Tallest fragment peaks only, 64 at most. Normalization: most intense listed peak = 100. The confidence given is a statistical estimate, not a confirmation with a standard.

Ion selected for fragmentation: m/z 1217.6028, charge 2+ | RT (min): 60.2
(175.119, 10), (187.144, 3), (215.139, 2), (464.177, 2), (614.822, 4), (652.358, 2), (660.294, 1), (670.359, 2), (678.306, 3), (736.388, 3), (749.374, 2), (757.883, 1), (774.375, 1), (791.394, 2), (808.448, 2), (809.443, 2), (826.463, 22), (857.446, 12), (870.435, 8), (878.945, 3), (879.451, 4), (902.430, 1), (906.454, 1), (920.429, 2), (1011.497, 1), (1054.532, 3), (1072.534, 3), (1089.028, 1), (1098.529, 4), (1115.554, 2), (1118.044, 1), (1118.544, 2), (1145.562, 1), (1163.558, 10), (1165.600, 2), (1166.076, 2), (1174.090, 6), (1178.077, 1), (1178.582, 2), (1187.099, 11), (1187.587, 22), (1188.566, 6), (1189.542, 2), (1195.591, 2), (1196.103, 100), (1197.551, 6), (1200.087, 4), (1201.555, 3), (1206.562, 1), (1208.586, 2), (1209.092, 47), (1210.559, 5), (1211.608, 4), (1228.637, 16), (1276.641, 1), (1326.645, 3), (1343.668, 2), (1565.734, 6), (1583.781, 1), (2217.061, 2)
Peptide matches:
* TLFNSDIEK(carb)DISSDTSGHLRR, possible
Labelled peaks: 175.119: y1 | 187.144: a2 | 215.139: b2 | 464.177: internal FNSD | 614.822: y11^2 | 660.294: b6-H2O | 678.306: b6 | 749.374: y13-NH3^2 | 757.883: y13^2 | 774.375: b7-NH3 | 791.394: b7 | 808.448: y7-H2O | 809.443: y7-NH3 | 826.463: y7 | 870.435: y15-NH3^2 | 878.945: y15^2 | 879.451: y15^2+i | 902.430: b8-H2O | 920.429: b8 | 1011.497: y9-NH3 | 1098.529: y10-NH3 | 1115.554: y10 | 1188.566: b10-H2O | 1189.542: b10-NH3 | 1206.562: b10 | 1208.586: prec-H2O^2 | 1209.092: prec-NH3^2 | 1211.608: y11-NH3 | 1228.637: y11 | 1326.645: y12-NH3 | 1343.668: y12

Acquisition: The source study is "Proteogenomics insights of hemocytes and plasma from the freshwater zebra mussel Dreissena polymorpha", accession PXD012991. Organism(s): Dreissena polymorpha. enzyme=trypsin. Source instrument: Q Exactive.